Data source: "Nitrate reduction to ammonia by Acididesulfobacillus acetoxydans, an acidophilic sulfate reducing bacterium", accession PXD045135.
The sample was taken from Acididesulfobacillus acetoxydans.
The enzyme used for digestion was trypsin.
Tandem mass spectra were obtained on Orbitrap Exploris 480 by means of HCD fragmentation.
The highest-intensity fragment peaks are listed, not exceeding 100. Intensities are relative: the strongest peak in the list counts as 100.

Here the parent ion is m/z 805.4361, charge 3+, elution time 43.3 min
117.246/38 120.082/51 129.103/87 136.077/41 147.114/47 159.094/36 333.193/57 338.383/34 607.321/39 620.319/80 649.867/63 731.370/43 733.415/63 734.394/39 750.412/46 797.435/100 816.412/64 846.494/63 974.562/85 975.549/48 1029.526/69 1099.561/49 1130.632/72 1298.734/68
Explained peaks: 129.10 [y1-H2O], 974.56 [y7], 620.32 [y4], 1130.63 [y9], 1029.53 [b10], 1298.73 [y11], 816.41 [b8], 733.42 [y5], 649.87 [y11^2], 846.49 [y6], 333.19 [y2], 147.11 [y1], 750.41 [y13^2], 607.32 [b12^2], 159.09 [imm. W]
Proposed peptides: {"DKAATESLVNSPAGVQILTWWK": "confident"}
Calculated monoisotopic mass: 2413.2642 Da
Bond coverage: 12 of 21
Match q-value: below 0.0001
Order not fixed by the main ion series: D1-L8, G14-V15, T19-W20